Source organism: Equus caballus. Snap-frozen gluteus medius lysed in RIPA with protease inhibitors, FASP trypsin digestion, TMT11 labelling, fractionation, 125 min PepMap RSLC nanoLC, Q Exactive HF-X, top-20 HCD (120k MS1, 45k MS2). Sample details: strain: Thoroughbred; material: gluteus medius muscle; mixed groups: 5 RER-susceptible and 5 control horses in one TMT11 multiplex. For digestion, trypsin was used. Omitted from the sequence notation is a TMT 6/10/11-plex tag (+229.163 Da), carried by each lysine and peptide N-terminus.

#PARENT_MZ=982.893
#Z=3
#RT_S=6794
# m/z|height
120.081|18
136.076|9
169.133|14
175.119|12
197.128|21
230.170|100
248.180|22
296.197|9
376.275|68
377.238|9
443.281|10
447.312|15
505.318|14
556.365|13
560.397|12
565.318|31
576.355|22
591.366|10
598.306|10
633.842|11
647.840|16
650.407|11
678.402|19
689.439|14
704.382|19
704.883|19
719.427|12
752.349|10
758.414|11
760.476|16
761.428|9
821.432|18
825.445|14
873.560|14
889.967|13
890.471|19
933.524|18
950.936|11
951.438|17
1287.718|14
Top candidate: AWRDPNEPVLLEEPVVLALAEK, 99%
Modifications: only the fixed ones | Theoretical neutral mass: 2945.6632 Da | Bonds covered: 12 of 21 | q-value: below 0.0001 | Precursor neutral mass: 2945.657 Da | Order taken from the database: A1-D4, P5-P8, L11-E12, P14-V16
Interpreted peaks: 230.170 is cleaved tag; 296.197 is int PVV; 376.275 is y1; 505.318 is y2; 576.355 is y3; 598.306 is b8^2; 647.840 is b9^2; 689.439 is y4; 704.382 is b10^2; 704.883 is b10^2 13C; 758.414 is b4; 760.476 is y5; 825.445 is b12^2; 873.560 is y6; 889.967 is b13^2; 890.471 is b13^2 13C